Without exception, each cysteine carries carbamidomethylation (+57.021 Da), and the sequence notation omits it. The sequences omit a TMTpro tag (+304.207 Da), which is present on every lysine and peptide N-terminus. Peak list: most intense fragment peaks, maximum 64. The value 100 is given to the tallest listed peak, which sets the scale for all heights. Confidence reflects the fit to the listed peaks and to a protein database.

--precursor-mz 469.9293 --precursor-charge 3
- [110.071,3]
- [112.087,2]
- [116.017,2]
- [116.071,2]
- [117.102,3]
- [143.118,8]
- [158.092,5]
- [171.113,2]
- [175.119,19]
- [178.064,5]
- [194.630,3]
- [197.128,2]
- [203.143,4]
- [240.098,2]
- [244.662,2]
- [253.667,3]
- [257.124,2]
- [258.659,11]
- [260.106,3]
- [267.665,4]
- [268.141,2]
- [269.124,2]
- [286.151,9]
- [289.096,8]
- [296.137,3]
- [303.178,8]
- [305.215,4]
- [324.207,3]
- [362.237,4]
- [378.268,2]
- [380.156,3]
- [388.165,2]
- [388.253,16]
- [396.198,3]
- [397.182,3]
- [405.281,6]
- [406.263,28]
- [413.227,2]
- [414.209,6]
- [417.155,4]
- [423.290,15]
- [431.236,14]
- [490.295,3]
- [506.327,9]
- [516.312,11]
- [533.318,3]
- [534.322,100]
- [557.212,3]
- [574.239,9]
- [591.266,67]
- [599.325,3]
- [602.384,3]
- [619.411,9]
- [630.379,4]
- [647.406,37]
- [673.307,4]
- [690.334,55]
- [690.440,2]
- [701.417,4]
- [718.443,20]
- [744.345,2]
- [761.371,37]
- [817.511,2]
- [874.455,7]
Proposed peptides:
#1 TQLAVCQQR (99%)
Modifications: only the fixed ones
Formula: C52[13C]7H103N17[15N]2O18S
Monoisotopic mass: 1406.7625 Da
Mass error: +2.6 ppm
Matched intensity: 81%
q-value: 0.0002
Protein: Peptidyl-prolyl cis-trans isomerase FKBP4 (FKBP4, Q02790)
Position in protein: 391-399
Residues the ladder does not order: none
Annotated peaks: 112.087 [immonium R-NH3]; 143.118 [internal AV-CO]; 158.092 [y1-NH3]; 171.113 [internal AV]; 175.119 [y1]; 257.124 [internal QQ]; 260.106 [internal VC]; 286.151 [y2-NH3]; 289.096 [internal CQ]; 296.137 [y4 2+]; 303.178 [y2]; 305.215 [intact tag]; 378.268 [a1]; 388.165 [internal VCQ]; 406.263 [b1]; 413.227 [y3-H2O]; 414.209 [y3-NH3]; 417.155 [internal CQQ]; 431.236 [y3]; 506.327 [a2]; 516.312 [b2-H2O]; 534.322 [b2]; 574.239 [y4-NH3]; 591.266 [y4]; 619.411 [a3]; 630.379 [b3-NH3]; 647.406 [b3]; 673.307 [y5-NH3]; 690.334 [y5]; 701.417 [b4-NH3]; 718.443 [b4]; 744.345 [y6-NH3]; 761.371 [y6]; 817.511 [b5]; 874.455 [y7]

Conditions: The sample was obtained from Homo sapiens. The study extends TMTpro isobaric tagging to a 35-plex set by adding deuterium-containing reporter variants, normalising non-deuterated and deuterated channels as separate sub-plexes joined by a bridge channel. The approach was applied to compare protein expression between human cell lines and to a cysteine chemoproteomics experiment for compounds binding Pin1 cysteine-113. Protein cleavage by trypsin. Fragmentation technique: HCD.